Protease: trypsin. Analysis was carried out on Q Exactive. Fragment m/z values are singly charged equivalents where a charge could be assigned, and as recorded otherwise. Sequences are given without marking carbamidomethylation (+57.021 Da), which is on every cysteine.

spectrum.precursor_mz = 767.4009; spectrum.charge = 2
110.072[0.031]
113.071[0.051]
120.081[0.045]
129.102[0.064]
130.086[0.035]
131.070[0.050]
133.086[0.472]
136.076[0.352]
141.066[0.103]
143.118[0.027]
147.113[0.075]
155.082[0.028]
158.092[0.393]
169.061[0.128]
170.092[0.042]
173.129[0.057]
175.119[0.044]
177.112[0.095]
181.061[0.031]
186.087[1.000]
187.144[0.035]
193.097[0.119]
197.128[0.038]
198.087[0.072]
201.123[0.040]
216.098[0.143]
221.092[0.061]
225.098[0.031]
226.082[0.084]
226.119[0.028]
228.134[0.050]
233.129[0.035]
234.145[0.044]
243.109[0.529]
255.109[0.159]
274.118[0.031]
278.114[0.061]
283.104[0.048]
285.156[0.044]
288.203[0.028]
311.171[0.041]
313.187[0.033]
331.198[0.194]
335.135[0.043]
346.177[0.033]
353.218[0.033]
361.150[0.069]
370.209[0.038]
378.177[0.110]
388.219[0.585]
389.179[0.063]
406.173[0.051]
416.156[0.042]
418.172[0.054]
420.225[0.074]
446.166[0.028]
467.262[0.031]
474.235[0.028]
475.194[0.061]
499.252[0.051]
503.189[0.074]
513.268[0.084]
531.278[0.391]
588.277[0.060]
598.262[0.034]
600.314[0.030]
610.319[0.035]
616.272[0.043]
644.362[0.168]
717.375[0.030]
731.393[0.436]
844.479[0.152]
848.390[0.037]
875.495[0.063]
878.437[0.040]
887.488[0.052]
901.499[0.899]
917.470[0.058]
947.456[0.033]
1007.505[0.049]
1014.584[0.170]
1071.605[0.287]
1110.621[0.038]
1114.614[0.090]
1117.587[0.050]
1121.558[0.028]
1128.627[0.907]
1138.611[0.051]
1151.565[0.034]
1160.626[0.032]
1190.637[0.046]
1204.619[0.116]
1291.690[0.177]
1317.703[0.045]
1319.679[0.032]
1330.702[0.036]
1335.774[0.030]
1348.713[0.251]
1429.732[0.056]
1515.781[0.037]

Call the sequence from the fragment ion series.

The precursor, m/z 767.4009 with charge state 2+, has neutral mass 1532.787 Da.

y series, reading in from the C-terminus, initial value water plus a proton (19.018):
y1 147.113: +128.095 = K
y2 234.145: +87.032 = S
y3 331.198: +97.053 = P
y4 388.219: +57.021 = G
y5 531.278: +143.059 = E(+14.02)
y6 644.362: +113.084 = L/I
y7 731.393: +87.031 = S
y8 844.479: +113.086 = L/I
y9 901.499: +57.020 = G
y10 1014.584: +113.085 = L/I
y11 1071.605: +57.021 = G
y12 1128.627: +57.022 = G
y13 1291.690: +163.063 = Y
y14 1348.713: +57.023 = G
Subtract the last y ion from the whole peptide (MH+): 185.08 = a gap, perhaps A + N, or G + Q

b series, N-terminal end first, starting from the mass of a proton (1.007):
b2 186.087: +185.080 = a gap, perhaps A + N, or G + Q
b3 243.109: +57.022 = G
b4 406.173: +163.064 = Y

Putting the steps together: <gap 185.080>GYGGLGLSLE[Methyl]GPSK. This is not a full sequence. L = Leu or Ile.

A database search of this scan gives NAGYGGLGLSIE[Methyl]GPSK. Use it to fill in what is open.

185.080: NA, 185.080 by calculation
Calculated mass 1532.783 Da; observed 1532.787 Da.

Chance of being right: 90%
Fragment annotation:
y1 +K	147.113
y2 +S	234.145
y3 +P	331.198
y4 +G	388.219
y5 +E[Methyl]	531.278
y6 +I	644.362
y7 +S	731.393
y8 +L	844.479
y9 +G	901.499
y10 +L	1014.584
y11 +G	1071.605
y12 +G	1128.627
y13 +Y	1291.690
y14 +G	1348.713
b2 +NA	186.087
b3 +G	243.109
b4 +Y	406.173
y1-H2O	129.102
y1-NH3	130.086
y3-H2O	313.187
y4-H2O	370.209
y5-H2O	513.268
y12-H2O	1110.621
y14-H2O	1330.702
b2-NH3	169.061
b3-H2O	225.098
b3-NH3	226.082
b5-NH3	446.166
b6-NH3	503.189
b7-NH3	616.272
a2	158.092
a4	378.177
internal-GP	155.082
internal-LS-CO	173.129
internal-GY-CO	193.097
internal-LS	201.123
internal-GY	221.092
internal-GGL	228.134
internal-GYG	278.114
internal-GGLG	285.156
internal-GYGG	335.135
Imm-Y	136.076